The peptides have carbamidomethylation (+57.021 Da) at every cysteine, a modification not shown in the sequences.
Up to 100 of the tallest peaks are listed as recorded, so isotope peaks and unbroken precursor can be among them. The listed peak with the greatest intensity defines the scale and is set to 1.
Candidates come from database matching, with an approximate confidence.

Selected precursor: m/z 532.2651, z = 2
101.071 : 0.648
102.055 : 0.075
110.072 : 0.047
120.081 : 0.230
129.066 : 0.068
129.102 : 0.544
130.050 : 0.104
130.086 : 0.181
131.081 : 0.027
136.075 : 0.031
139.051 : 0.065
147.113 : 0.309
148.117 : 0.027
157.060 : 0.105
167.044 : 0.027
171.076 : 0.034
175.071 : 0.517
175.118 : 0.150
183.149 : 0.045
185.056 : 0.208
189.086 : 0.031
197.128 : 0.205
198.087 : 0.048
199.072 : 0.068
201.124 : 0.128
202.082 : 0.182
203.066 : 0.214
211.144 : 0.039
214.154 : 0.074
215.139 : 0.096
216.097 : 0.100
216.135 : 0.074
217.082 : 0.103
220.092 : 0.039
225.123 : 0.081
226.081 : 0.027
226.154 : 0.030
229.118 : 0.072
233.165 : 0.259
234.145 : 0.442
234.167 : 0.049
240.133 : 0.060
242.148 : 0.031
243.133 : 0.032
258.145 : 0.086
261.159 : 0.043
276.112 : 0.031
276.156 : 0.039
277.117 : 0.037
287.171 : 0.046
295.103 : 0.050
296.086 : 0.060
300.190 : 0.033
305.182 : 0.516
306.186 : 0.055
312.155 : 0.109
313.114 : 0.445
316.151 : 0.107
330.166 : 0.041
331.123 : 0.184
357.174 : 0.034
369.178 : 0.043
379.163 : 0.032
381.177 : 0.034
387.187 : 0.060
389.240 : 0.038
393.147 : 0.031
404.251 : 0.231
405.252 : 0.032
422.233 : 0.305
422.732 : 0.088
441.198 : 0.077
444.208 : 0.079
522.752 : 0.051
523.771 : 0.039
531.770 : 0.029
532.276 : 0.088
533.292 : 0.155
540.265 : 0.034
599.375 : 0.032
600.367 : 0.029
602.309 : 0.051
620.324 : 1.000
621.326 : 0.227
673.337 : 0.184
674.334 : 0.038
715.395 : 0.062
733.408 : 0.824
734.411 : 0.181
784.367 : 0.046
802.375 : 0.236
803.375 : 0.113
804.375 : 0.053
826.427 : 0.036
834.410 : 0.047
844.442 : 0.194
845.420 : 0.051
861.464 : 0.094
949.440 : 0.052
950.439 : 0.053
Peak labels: y1 (147.113), y2 (234.145), y3 (305.182), y4 (404.251), y6 (620.324), y7 (733.408), y8 (861.464), b2 (203.066), b3 (331.123), b4 (444.208), y1-18 (129.102), y1-17 (130.086), y2-18 (216.135), y3-18 (287.171), y5-18^2 (258.145), y6-18 (602.309), y7-18 (715.395), y8-17 (844.442), y8-18^2 (422.233), b2-18 (185.056), b3-18 (313.114), a2 (175.071), internal SE-28 (189.086), internal SQ-18 (198.087), internal SE-18 (199.072), internal LS (201.124), internal QL-28 (214.154), internal SQ (216.097), internal SE (217.082), internal EV (229.118), internal QL (242.148), internal LSE-18 (312.155), internal SEV (316.151), internal LSE (330.166), internal SEVA (387.187), imm Q (101.071), imm E (102.055), y1+i (148.117), y3+i (306.186), y4+i (405.252), y8-18^2+i (422.732), y6+i (621.326), y7+i (734.411)
Leading candidate: DSQLSEVASK, 99%
Modifications: none
Error: -3.4 ppm
Explained intensity: 69%
Cleavages seen: 7 of 9
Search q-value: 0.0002
From protein: Nucleolar and coiled-body phosphoprotein 1 (Nolc1, E9Q5C9)
Protein positions: 24-33
Residues the ladder does not order: D1-S2, S5-E6

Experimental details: The sample originates from Mus musculus. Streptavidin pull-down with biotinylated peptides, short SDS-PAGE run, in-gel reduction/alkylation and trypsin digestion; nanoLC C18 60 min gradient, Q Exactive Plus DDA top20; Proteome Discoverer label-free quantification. Recorded for this sample: strain: E14 mouse embryonic stem cells; material: cell lysate; genotype: stable expression of human PADI4; extract: cyclic peptide pull-down. Proteins were proteolysed with trypsin. Fragmented by HCD.